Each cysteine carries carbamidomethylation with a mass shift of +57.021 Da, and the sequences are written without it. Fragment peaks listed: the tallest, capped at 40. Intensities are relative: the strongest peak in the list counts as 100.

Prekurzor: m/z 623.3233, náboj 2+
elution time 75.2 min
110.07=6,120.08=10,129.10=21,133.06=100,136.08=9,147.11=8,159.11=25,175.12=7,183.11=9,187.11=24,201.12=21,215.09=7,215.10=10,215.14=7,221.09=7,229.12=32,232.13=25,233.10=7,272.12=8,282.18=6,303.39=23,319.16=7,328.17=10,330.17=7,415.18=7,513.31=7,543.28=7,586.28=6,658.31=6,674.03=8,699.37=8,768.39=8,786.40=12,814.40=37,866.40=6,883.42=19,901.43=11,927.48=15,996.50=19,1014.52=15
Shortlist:
1. LDADKDGVISVN, probability 99%
Mods: none; Theoretical neutral mass: 1244.6248 Da; Precursor mass error: +5.8 ppm; Cleavages seen: 8 of 11; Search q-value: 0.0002; Organism: Drosophila melanogaster; Observed mass: 1244.632 Da; Residues whose order the peaks leave open: L1-D2, A3-D4, G7-V8
Fragment matches: 133.06 -> y1; 232.13 -> y2; 319.16 -> y3; 229.12 -> b2; 415.18 -> b4; 543.28 -> b5; 658.31 -> b6; 814.40 -> b8; 927.48 -> b9; 1014.52 -> b10; 215.10 -> y2-17; 513.31 -> y5-18; 996.50 -> b10-18; 201.12 -> a2; 786.40 -> a8; 159.11 -> int. SV-28; 187.11 -> int. SV; 272.12 -> int. DGV

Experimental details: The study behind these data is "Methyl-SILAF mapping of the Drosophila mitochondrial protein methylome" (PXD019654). Source organism: Drosophila melanogaster. Proteolysis was carried out with trypsin. Which fragmentation method? HCD.